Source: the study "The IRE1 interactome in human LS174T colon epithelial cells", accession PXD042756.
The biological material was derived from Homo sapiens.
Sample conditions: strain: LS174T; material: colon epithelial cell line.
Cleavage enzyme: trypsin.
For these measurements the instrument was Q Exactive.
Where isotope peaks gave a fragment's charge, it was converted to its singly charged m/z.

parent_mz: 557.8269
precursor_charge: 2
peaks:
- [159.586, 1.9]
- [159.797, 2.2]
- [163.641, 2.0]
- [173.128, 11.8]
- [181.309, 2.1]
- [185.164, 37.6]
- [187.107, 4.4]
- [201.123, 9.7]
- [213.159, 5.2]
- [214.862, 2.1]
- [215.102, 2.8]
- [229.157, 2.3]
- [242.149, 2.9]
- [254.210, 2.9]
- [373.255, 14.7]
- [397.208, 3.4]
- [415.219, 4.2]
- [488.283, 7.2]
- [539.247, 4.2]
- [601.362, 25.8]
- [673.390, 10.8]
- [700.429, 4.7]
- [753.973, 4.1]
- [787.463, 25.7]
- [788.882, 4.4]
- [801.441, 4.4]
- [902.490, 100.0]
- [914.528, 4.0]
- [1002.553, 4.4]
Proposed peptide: LVDSVLDVVR
Confidence: 99%
Alternatives: n/a
Modified residues: none; Theoretical neutral mass: 1113.6394 Da; Error: -0.1 ppm; Intensity explained: 76%; Cleavages seen: 6 of 9; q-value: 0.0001
Ions assigned: 185.16: a2; 187.11: SV internal; 213.16: b2; 215.10: VD internal; 373.26: y3; 397.21: b4-H2O; 415.22: b4; 488.28: y4; 601.36: y5; 700.43: y6; 787.46: y7; 902.49: y8